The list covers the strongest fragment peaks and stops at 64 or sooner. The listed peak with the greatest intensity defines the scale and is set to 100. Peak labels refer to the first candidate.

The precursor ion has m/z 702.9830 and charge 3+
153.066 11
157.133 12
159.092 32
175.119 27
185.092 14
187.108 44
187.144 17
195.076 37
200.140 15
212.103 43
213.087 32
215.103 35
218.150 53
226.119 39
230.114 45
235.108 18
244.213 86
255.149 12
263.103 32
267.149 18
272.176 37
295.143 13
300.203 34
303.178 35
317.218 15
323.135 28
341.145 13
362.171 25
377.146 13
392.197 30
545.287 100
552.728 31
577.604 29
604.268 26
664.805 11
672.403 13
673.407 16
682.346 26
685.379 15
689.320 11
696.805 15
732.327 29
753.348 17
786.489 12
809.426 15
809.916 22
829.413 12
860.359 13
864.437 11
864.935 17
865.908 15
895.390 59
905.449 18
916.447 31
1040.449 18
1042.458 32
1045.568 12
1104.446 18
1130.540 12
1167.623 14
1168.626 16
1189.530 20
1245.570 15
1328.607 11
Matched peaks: 175.119 (y1), 545.287 (y4), 682.346 (y5), 829.413 (y6), 916.447 (y7), 1130.540 (y9), 1245.570 (y10), 696.805 (y11 2+), 753.348 (y12 2+), 865.908 (y14 2+), 577.604 (y14 3+), 263.103 (b2), 377.146 (b3), 1328.607 (y11-CH4SO), 664.805 (y11-CH4SO 2+), 235.108 (a2)
Call: FDNPQIM(ox)DDVSFHPC(cam)IR
How sure: very strong
Modifications: oxidation on M7 and carbamidomethylation on C15; Monoisotopic mass: 2105.9299 Da; Precursor error: -1.3 ppm; Cleavages seen: 11 of 16; Taxon: Entamoeba histolytica; Precursor neutral mass: 2105.927 Da; Stretches of unproven order: F1-D2, P4-Q5, D9-V10, P14-I16
Apparently also in the isolation window: DVFFYQADDQR/2 at m/z 702.31, with 215.103 (b2), 303.178 (y2), 362.171 (b3), 604.268 (y5), 732.327 (y6), 895.390 (y7), 1042.458 (y8), 1189.530 (y9)

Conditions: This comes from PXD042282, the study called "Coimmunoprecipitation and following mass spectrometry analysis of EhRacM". The sample is from Entamoeba histolytica HM-1:IMSS. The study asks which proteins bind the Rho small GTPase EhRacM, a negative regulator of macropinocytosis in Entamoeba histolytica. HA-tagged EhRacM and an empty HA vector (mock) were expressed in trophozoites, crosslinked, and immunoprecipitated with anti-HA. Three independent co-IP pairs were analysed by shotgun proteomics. Enzyme: trypsin. Spectra from Orbitrap Fusion Lumos.